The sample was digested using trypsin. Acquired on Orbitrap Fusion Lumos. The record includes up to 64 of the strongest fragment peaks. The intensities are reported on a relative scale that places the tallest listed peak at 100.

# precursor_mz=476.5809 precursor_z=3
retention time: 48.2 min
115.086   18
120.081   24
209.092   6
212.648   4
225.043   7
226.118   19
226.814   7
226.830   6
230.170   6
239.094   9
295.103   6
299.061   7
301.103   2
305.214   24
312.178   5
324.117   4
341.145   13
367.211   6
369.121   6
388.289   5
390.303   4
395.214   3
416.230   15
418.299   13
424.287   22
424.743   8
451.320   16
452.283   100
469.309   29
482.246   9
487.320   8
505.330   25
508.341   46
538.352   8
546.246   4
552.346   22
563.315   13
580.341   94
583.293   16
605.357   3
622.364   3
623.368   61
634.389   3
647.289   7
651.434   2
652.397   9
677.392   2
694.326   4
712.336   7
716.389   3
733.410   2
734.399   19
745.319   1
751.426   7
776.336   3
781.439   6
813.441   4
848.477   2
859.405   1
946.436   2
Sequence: (tmtpro)-LSFETSM(ox)HR
Reliability: probable
Molecular formula: C55[13C]7H99N15[15N]2O19S; Calculated mass: 1426.7199 Da; Precursor mass error: +0.7 ppm; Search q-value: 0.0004; Neutral mass: 1426.721 Da; Residues whose order the peaks leave open: S6-M7, H8-R9
Peak assignments:
312.178	y2
546.246	y4
647.289	y5
776.336	y6
418.299	b1
505.330	b2
652.397	b3
781.439	b4
395.214	y3-CH4SO
482.246	y4-CH4SO
583.293	y5-CH4SO
712.336	y6-CH4SO
859.405	y7-CH4SO
946.436	y8-CH4SO
487.320	b2-H2O
634.389	b3-H2O
390.303	a1
120.081	imm. F
305.214	intact tag